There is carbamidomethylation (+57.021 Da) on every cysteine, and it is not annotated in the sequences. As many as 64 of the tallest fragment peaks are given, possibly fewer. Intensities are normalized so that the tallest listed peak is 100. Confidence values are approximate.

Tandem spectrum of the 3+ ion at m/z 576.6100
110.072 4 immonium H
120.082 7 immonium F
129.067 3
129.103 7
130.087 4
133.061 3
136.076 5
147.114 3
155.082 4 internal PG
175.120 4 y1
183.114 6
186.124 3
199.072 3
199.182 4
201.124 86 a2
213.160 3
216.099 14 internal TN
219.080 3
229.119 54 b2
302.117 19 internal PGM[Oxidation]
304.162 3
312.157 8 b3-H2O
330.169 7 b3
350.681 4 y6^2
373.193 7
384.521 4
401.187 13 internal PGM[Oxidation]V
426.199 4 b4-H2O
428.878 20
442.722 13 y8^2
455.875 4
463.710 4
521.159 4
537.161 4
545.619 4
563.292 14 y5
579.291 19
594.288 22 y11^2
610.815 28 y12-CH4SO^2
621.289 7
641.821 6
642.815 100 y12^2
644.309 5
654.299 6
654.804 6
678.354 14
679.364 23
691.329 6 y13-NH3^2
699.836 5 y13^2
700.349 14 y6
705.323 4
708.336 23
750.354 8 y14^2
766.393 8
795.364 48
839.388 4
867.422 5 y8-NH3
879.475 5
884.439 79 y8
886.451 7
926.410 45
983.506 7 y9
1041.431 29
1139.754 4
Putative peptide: DLTNPGM[Oxidation]VPSHGFSPR
Confidence: 0.99
Modifications: oxidation on M7
Chemical formula: C74H114N22O24S
Monoisotopic mass: 1726.8097 Da
Mass error: -0.9 ppm
Share of listed intensity explained: 59%
From protein: Integral membrane protein GPR137B (GPR137B, O60478)
Position in protein: 321-336

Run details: Species: Homo sapiens. Proteins were cut into peptides with trypsin. Ions fragmented via HCD.